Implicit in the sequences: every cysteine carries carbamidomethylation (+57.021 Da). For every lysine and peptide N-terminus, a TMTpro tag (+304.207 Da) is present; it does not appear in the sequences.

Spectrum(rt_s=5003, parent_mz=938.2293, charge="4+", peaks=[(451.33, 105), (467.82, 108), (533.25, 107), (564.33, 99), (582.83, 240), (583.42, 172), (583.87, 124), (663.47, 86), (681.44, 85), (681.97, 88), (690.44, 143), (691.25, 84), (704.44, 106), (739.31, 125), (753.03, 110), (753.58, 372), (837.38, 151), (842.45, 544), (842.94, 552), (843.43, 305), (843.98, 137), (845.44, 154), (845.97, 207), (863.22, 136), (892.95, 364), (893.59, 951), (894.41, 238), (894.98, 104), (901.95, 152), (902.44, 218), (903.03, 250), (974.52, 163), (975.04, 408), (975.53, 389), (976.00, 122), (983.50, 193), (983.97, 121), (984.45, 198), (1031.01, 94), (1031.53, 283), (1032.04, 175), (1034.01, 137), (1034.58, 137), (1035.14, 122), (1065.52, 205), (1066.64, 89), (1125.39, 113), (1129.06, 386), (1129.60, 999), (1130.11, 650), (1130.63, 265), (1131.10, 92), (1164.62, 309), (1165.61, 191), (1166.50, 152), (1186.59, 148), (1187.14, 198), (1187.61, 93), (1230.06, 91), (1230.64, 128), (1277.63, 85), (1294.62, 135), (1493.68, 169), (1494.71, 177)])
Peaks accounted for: y17 2+ = 1129.60 | y12 2+ = 842.94 | b14-H2O 2+ or y13 2+ = 892.95 | b8 = 1164.62 | y15 2+ = 1031.53 | b14 2+ = 902.44 | b7 = 1065.52 | b15 2+ = 983.50 | b8 isotope = 1165.61 | b24 2+ = 1494.71 | b11 = 1493.68 | y14 2+ or b15-H2O 2+ = 974.52 | y18 2+ = 1186.59 | b16 2+ = 1034.01 | b4 = 704.44 | y1 = 451.33 | y2 = 564.33 | y19 2+ = 1230.06 | b7 isotope = 1066.64 | y3 = 663.47
Likeliest peptide: SNVVDDMVQSNPVLYTPGEEPDHCVVIK
Conf.: 99%
Lower-ranked matches: none close
Molecular formula: C151[13C]14H263N37[15N]4O53S2
Backbone bonds with an ion: 14 of 27
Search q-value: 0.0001
From protein: Inositol-3-phosphate synthase 1 (ISYNA1, Q9NPH2)
Protein's organism: Homo sapiens

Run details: Taxonomy: Homo sapiens. Sample details: material: cultured cells; mixed conditions: mesothelioma patient-derived cell lines 7T, 8T, 13T and healthy primary control cells. Digestion protease: trypsin. The instrument was Orbitrap Fusion Lumos, and the fragmentation method was CID. Fragment m/z values are accurate only to about 0.5.